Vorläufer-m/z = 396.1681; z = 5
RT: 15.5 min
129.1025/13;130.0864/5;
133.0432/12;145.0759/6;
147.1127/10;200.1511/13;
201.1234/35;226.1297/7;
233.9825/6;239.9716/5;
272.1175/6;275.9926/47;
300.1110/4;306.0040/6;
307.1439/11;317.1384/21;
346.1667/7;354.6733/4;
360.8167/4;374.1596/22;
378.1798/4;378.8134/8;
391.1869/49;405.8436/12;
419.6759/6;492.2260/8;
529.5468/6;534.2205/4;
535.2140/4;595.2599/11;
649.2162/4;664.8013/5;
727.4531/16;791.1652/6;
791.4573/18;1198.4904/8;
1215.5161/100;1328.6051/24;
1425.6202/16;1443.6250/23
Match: RC(cam)GC(cam)DLGERHDENAC(cam)K [99%]
PTMs: carbamidomethylation on C2, carbamidomethylation on C4 and carbamidomethylation on C15
Formula: C74H121N29O29S3
Bond coverage: 9 of 15
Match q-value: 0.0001
Taxon: Plasmodium falciparum
Precursor neutral mass: 1975.804 Da
Fragment annotation: y1-H2O (129.1025), y1-NH3 (130.0864), immonium C(cam) (133.0432), y1 (147.1127), b2-NH3 (300.1110), y2 (307.1439), b2 (317.1384), a3 (346.1667), b3 (374.1596), y3 (378.1798), y10(3+) (405.8436), y4 (492.2260), b5 (649.2162), y11(2+) (664.8013), y10-NH3 (1198.4904), y10 (1215.5161), y11 (1328.6051), y12-H2O (1425.6202), y12 (1443.6250)

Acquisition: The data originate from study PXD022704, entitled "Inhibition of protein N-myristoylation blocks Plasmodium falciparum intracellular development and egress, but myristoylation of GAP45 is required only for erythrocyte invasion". In terms of species, the sample is from Plasmodium falciparum 3D7. Saponin-lysed parasites; YnMyr-labelled proteins clicked to AzTB biotin, neutravidin-enriched, reduced, alkylated, on-bead trypsin digested, StageTip desalted; nanoLC C18 50 cm, Q Exactive DDA HCD, label-free quantification. Conditions of this sample: strain: 3D7; material: schizont-stage parasites (saponin-lysed infected erythrocytes); treatment: vehicle (DMSO); time: 11 hours labelling, 34 to 45 hours post-invasion; medium: RPMI 1640 with Albumax II; extract: YnMyr-labelled proteins, neutravidin enriched. The peptides come from proteins digested with trypsin. Data were collected on Q Exactive.